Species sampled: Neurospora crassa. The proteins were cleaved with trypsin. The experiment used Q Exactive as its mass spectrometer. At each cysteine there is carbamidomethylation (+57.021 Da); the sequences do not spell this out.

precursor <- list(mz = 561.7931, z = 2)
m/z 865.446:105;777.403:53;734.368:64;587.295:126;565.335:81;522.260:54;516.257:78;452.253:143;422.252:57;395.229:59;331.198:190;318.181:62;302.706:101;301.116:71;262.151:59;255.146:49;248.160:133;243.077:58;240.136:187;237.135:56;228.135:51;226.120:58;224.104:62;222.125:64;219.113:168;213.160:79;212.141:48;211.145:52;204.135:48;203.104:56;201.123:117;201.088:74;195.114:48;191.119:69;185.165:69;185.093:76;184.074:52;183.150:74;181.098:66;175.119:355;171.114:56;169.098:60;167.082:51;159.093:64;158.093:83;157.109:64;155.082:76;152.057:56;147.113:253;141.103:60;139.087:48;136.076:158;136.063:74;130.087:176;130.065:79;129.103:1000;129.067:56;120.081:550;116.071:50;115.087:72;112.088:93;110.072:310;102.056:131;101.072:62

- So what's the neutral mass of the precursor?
  It is 1121.572 Da, since (m/z − 1.00728) × 2 gives that value.

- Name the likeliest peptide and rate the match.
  {"EKANDIGFTK": "99%"}

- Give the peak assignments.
  a(1)+ at 102.056, Imm-F at 120.081, y(1)-H2O+ at 129.103, y(1)-NH3+ at 130.087, y(1)+ at 147.113, b(2)-H2O+ at 240.136, y(2)+ at 248.160, int. AND at 301.116, int. IGF at 318.181, y(3)+ at 395.229, y(4)+ at 452.253, y(5)+ at 565.335, y(8)+ at 865.446

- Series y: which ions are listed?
  y1, y2, y3, y4, y5 and y8.